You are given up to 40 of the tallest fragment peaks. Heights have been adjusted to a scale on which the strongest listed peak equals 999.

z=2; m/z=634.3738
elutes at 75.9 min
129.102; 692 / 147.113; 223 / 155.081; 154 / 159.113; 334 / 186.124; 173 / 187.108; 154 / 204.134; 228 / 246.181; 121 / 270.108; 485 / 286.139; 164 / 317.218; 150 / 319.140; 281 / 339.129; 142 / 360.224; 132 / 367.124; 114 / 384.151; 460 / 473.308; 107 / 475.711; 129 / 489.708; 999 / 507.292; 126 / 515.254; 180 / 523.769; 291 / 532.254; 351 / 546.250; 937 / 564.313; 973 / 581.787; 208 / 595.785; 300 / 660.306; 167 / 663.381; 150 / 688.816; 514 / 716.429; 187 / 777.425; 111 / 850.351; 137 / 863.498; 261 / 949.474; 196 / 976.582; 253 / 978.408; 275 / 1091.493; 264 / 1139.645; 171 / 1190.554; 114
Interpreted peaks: 129.102 y1-H2O+, 147.113 y1+, 186.124 y2-H2O+, 187.108 y2-NH3+, 204.134 y2+, 317.218 y3+, 473.308 y5+, 716.429 y8+, 777.425 b7-H2O+, 863.498 y9+, 976.582 y10+, 1139.645 y11+
Match: KYLFGSVGVLGK - 99%
Molecular formula: C61H98N14O15
Calculated mass: 1266.7336 Da
Intensity explained: 24%
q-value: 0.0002
Species: Phaffia rhodozyma

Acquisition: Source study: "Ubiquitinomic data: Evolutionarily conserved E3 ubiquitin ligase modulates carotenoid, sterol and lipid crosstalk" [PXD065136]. In terms of species, the sample is from Phaffia rhodozyma. Experimental condition: strain: CBS 6938; material: cells; time: 12 h culture; extract: K-ε-GG ubiquitin remnant peptide enrichment. The protease here was trypsin. Note that the data were acquired on Q Exactive HF-X with HCD fragmentation.